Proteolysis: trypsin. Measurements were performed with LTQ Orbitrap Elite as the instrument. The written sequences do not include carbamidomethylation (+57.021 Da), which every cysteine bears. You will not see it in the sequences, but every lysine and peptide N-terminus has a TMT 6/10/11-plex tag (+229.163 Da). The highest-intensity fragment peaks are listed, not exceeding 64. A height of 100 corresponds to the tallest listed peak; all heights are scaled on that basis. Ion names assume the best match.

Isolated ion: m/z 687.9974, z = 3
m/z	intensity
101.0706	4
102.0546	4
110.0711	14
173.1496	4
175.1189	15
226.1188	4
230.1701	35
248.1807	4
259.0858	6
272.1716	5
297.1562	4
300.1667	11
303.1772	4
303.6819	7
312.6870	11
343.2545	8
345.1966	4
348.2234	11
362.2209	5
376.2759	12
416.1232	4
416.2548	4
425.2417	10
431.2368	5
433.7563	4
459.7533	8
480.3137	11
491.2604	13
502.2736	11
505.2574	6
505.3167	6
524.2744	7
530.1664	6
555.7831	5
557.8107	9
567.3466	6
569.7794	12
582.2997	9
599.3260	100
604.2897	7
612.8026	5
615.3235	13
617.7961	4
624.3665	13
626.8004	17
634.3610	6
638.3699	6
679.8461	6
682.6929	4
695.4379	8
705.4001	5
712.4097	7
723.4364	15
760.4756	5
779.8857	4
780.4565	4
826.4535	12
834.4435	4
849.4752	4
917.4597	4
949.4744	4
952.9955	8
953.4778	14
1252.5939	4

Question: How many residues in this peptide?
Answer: 16 amino acid residues.

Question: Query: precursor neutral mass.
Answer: 2060.970 Da, which is the difference m/z − 1.00728 multiplied by 3.

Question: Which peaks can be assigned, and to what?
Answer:
175.12 y(1) +R
303.18 y(2) +Q
431.24 y(3) +Q
502.27 y(4) +A
599.33 y(5) +P
300.17 y(5)++
712.41 y(6) +I
826.45 y(7) +N
343.25 b(1) +I
480.31 b(2) +H
567.35 b(3) +S
624.37 b(4) +G
312.69 b(4)++
723.44 b(5) +V
362.22 b(5)++
780.46 b(6) +G
582.30 y(5)-NH3
303.68 b(4)-H2O++
849.48 b(7)-H3PO4
425.24 b(7)-H3PO4++
505.26 b(8)-H3PO4++
569.78 b(9)-H3PO4++
1252.59 b(10)-H3PO4
626.80 b(10)-H3PO4++
695.44 a(5)
297.16 int(PAQ)
101.07 imm Q
102.05 imm E
110.07 imm H
230.17 cleaved tag

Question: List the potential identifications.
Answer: IHSGVGS(ph)CENIPAQQR (firm, 99%)

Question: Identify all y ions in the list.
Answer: y1, y2, y3, y4, y5, y6 and y7.